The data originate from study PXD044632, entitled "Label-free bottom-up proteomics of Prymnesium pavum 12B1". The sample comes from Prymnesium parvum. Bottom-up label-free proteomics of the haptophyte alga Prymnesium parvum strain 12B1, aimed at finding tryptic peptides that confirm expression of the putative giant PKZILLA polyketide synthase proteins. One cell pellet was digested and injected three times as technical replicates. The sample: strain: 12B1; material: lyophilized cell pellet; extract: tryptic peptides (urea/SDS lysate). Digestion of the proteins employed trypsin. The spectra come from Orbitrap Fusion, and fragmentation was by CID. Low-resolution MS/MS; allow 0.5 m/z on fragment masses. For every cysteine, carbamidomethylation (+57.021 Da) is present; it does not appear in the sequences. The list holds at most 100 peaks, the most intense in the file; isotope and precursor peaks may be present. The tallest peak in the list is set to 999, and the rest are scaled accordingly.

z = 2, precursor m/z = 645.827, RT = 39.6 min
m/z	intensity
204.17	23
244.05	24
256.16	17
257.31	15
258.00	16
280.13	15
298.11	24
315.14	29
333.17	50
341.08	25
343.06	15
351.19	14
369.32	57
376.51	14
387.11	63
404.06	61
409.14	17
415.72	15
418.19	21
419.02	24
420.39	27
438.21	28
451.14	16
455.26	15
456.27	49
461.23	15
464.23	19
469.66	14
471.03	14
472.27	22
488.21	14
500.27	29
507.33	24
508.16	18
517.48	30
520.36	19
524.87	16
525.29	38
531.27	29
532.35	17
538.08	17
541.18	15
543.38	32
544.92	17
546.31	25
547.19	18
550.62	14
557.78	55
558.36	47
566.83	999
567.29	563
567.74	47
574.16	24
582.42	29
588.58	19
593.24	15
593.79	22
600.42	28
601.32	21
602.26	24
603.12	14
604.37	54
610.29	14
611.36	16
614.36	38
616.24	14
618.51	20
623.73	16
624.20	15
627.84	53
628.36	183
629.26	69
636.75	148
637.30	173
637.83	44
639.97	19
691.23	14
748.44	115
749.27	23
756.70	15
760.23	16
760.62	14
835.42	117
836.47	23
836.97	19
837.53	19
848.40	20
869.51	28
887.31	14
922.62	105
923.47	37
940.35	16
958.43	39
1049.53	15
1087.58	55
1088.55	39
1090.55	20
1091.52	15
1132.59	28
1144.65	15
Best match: SAPLSSGSSIAEGK [very high, 99%]
Modified residues: none
Elemental formula: C53H91N15O22
Monoisotopic mass: 1289.6463 Da
Backbone bonds with an ion: 8 of 13
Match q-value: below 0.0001
Organism: Prymnesium parvum
Order not shown by the fragments: S1-A2, P3-L4, S9-A11, G13-K14
Annotated peaks: 204.17: y2, 315.14: y3-H2O, 333.17: y3, 369.32: b4, 418.19: y9++, 438.21: b5-H2O, 456.27: b5, 500.27: y5-NH3, 525.29: b6-H2O, 543.38: b6, 566.83: y12++, 600.42: b7, 604.37: y6, 636.75: parent-H2O++, 748.44: y8, 749.27: y8 isotope, 835.42: y9, 836.47: y9 isotope, 869.51: b10-H2O, 922.62: y10, 923.47: y10 isotope, 958.43: b11, 1087.58: b12, 1088.55: b12 isotope, 1132.59: y12